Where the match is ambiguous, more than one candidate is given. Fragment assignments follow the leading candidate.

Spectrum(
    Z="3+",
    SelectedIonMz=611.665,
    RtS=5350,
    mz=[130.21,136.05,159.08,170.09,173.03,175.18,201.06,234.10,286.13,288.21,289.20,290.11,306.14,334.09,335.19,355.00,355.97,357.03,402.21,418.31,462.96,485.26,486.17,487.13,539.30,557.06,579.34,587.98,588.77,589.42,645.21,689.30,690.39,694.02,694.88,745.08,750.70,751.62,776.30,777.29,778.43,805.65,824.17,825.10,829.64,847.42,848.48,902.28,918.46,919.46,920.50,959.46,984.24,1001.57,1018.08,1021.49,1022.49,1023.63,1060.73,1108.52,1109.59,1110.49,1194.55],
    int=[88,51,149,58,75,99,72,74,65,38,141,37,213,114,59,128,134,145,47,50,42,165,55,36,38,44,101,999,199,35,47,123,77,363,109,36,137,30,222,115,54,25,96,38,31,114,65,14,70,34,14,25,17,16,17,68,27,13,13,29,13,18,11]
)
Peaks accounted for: [(587.98, "y(10)++"), (694.02, "y(12)++"), (306.14, "a(2)"), (159.08, "imm W"), (750.70, "y(13)++"), (334.09, "b(2)"), (175.18, "y(1)"), (824.17, "y(14)++"), (645.21, "y(11)++")]
Best hit: WFLPDPTGQFSLIRR, 0.99
Mods: none
Chemical formula: C87H129N23O21
Theoretical neutral mass: 1831.9733 Da
Matched intensity: 39%
Protein's organism: Xenopus laevis

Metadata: The sample comes from Xenopus laevis. Recorded for this sample: material: egg extract; extract: biotinylated H3.3 N-terminal tail peptide pull-down, streptavidin beads. Proteolysis: trypsin. The peptide ions were fragmented by HCD; the mass spectrometer was Orbitrap Fusion. Fragment tolerance: 0.5 m/z.